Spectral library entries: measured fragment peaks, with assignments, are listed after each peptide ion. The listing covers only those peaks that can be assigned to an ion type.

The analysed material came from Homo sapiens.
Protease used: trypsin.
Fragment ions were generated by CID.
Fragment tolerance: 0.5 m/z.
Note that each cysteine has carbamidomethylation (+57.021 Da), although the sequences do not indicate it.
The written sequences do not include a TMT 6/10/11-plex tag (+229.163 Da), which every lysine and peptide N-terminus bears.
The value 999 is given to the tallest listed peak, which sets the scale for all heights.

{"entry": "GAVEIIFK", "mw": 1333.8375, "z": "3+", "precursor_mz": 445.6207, "data": [[262.3, 94, "y2 2+"], [318.9, 205, "y3 2+"], [350.3, 127, "b5 2+"], [375.3, 55, "y4 2+"], [376.3, 276, "y1"], [377.3, 52, "y1 isotope"], [406.8, 930, "b6 2+"], [480.2, 402, "b7 2+"], [523.3, 999, "y2"], [524.3, 295, "y2 isotope"], [586.3, 56, "b4"], [636.4, 68, "y3"], [699.4, 360, "b5"], [700.4, 148, "b5 isotope"], [812.5, 120, "b6"], [813.6, 45, "b6 isotope"]]}
Chance of being right: 98%